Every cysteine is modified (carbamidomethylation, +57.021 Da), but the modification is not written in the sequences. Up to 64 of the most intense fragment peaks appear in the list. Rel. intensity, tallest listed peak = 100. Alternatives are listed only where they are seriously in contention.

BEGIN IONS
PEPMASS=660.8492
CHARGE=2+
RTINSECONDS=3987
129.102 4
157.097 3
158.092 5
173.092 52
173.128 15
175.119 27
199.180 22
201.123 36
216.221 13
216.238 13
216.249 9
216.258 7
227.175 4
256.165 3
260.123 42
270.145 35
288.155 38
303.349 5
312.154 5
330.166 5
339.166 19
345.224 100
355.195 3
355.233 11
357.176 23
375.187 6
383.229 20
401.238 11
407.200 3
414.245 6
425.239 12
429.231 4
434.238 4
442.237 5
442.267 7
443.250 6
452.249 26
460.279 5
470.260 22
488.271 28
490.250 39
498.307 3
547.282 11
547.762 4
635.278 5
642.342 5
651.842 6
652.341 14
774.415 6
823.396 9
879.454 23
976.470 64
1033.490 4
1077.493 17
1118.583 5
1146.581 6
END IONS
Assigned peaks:
ion	m/z
y_1+	175.12
y_3+	345.22
y_5+	547.28
y_7+	823.40
y_8++	490.25
y_9++	547.76
b_2+	227.18
b_4+	498.31
b_6+	774.42
b_8+	976.47
b_9+	1033.49
b_10+	1146.58
y_1-NH3+	158.09
y_4-H2O+	442.24
y_9-NH3+	1077.49
a_2+	199.18
a_10+	1118.58
precursor-H2O++	651.84
precursor-NH3++	652.34
Peptide: IIDRFESN(deam)GLR
P(correct): 99%
Monoisotopic mass: 1319.6834 Da | Mass error: +0.4 ppm | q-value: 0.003 | Stretches of unproven order: F5-E6, S7-N8

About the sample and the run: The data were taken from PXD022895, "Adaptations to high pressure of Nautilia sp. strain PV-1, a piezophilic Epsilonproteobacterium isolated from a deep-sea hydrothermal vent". In terms of species, the sample is from Nautilia sp. PV-1. Proteolytic enzyme: trypsin. These spectra were measured on Q Exactive HF.